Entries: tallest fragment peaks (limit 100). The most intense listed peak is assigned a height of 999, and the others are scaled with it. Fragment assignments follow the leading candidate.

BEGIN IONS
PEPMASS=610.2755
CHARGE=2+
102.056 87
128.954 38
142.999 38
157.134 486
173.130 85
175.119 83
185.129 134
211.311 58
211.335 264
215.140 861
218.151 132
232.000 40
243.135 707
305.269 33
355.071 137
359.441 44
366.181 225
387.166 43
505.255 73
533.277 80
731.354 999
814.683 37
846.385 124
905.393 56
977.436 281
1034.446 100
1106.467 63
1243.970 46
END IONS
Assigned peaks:
y1	175.119
y4	505.255
y6	731.354
y6^2+	366.181
y7	846.385
y8	977.436
y9	1106.467
b2	243.135
a2	215.140
Imm-E	102.056
Putative peptide: LEMDPEMAQR (almost certain, 99%)
PTMs: none
Elemental formula: C49H82N14O18S2
Share of listed intensity explained: 65%
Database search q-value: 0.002
Protein match: Vegetative protein 296 (sufC, P80866)
Position in protein: 133-142
Species: Bacillus subtilis
Cleavage: one end was not made by the enzyme

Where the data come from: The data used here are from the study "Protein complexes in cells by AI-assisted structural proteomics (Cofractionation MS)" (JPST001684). Derived from Bacillus subtilis subsp. subtilis str. 168. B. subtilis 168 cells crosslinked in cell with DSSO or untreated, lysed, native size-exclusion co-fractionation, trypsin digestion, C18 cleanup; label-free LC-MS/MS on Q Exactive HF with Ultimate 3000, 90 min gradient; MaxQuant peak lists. Experimental condition: strain: 168. Digestion: trypsin.